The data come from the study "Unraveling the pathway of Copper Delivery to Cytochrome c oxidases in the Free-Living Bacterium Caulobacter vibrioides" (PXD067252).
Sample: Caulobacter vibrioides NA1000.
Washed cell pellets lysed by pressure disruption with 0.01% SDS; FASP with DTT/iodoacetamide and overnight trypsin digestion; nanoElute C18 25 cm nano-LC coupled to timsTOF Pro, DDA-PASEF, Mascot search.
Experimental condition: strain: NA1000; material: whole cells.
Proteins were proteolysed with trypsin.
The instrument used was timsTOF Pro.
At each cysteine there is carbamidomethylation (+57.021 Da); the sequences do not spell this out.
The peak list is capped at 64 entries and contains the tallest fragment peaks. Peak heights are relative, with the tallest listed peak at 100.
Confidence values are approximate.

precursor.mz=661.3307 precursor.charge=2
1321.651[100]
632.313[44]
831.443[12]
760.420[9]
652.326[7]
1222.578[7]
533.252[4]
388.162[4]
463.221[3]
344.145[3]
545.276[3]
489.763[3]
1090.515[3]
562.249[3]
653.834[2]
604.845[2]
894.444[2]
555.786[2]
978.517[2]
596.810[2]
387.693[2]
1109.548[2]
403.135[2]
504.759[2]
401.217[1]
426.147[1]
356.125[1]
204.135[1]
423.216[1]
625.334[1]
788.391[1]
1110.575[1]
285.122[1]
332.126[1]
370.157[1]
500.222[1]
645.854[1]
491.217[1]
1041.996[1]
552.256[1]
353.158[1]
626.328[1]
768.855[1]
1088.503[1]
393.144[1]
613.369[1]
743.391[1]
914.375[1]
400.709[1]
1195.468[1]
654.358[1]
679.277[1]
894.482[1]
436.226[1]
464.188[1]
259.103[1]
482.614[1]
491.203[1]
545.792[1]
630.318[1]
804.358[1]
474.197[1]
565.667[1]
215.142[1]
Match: VDEFAKPSWSR (99%)
Modifications: none | Elemental formula: C60H88N16O18 | Theoretical neutral mass: 1320.6463 Da | Precursor error: +0.5 ppm | Share of listed intensity explained: 73% | Bond coverage: 5 of 10 | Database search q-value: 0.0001
Fragment ions:
  344.15 b3
  463.22 a4
  489.76 y8^2
  491.22 b4
  545.28 y9-18^2
  562.25 b5
  632.31 y5
  652.33 precursor-18^2
  743.39 y6-17
  760.42 y6
  831.44 y7
  978.52 y8
  1090.52 y9-17
  1222.58 y10
  1321.65 precursor